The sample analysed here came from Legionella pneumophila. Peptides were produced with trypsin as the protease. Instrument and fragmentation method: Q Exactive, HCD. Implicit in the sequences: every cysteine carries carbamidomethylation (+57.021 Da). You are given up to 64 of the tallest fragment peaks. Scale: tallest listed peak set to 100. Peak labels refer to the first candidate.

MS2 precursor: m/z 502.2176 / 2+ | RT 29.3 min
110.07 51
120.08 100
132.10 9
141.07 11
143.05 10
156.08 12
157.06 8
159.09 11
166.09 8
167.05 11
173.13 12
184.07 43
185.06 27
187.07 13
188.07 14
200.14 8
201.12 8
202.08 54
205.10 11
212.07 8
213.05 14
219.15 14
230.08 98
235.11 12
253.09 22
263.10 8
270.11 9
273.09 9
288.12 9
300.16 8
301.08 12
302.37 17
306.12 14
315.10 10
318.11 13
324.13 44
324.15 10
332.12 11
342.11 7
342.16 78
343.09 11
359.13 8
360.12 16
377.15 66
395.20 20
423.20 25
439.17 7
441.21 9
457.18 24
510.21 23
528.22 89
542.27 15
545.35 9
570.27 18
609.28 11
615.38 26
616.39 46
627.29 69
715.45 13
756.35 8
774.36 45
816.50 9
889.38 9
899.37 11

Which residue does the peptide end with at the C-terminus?
W, that is, tryptophan.

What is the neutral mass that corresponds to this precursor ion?
A neutral mass of 1002.421 Da follows from (m/z − 1.00728) × 2.

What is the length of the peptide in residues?
It has 8 residues.

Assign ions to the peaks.
205.10 = y1 +W, 342.16 = y2 +H, 457.18 = y3 +D, 528.22 = y4 +A, 627.29 = y5 +V, 774.36 = y6 +F, 889.38 = y7 +D, 230.08 = b2 +ND, 377.15 = b3 +F, 324.15 = y2-H2O, 439.17 = y3-H2O, 510.21 = y4-H2O, 609.28 = y5-H2O, 756.35 = y6-H2O, 212.07 = b2-H2O, 213.05 = b2-NH3, 359.13 = b3-H2O, 360.12 = b3-NH3, 202.08 = a2, 187.07 = internal AD, 235.11 = internal DF-CO, 253.09 = internal DH, 263.10 = internal DF, 324.13 = internal ADH, 423.20 = internal VADH, 110.07 = H immonium, 120.08 = F immonium, 159.09 = W immonium

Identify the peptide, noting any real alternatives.
1. NDFVADHW, 0.99

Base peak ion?
The identity of the m/z 120.08 peak is F immonium: the immonium ion of phenylalanine.

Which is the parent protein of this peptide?
DUF4156 domain-containing protein (O6C86_10240, A0AAP3HEP0), residues 105 to 112 (shared; other genes: 1).